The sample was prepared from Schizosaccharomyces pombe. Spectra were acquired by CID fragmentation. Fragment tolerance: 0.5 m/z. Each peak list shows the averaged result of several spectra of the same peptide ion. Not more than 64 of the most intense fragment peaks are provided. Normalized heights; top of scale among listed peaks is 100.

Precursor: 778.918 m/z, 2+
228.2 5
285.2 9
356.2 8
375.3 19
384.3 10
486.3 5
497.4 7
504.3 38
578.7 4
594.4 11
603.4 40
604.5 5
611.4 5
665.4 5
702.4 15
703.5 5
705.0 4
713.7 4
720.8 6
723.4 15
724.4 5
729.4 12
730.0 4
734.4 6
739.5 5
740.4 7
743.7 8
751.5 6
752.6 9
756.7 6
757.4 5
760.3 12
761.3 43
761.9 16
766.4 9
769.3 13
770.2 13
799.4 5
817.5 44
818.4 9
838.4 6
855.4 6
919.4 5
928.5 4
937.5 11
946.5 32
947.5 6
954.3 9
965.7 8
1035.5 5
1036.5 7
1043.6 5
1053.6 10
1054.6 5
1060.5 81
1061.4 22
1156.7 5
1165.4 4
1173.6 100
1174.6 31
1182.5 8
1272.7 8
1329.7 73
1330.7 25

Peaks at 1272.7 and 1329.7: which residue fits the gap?
For a gap of 57.0, the match is glycine (G), with residue mass 57.0.

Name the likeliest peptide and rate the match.
* VQGVLNEDVVESLR, 99%

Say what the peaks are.
228.2 b2
285.2 b3
356.2 a4
375.3 y3
384.3 b4
486.3 y4-H2O
497.4 b5
504.3 y4
594.4 b6-NH3
603.4 y5
604.5 y5 iso1
611.4 b6
665.4 y12^2
702.4 y6
703.5 y6 iso1
723.4 b7-NH3
724.4 b7-NH3 iso1
729.4 y13^2
740.4 b7
770.2 precursor-H2O^2
799.4 y7-H2O
817.5 y7
818.4 y7 iso1
838.4 b8-NH3
855.4 b8
928.5 y8-H2O
937.5 b9-NH3
946.5 y8
947.5 y8 iso1
1035.5 b10-H2O
1036.5 b10-NH3
1043.6 y9-NH3
1053.6 b10
1054.6 b10 iso1
1060.5 y9
1061.4 y9 iso1
1156.7 y10-NH3
1173.6 y10
1174.6 y10 iso1
1182.5 b11
1272.7 y11
1329.7 y12
1330.7 y12 iso1

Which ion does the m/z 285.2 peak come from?
The signal at m/z 285.2 is annotated b3: the first 3 residues (VQG), charge 1+.

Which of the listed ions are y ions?
y3, y4, y5, y6, y7, y8, y9, y10, y11, y12 and y13.

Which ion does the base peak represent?
m/z 1173.6 corresponds to y10, i.e. the last 10 residues (LNEDVVESLR), charge 1+.

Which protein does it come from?
Transcription elongation factor spt4 (spt4, Q9P7K8), residues 77 to 90.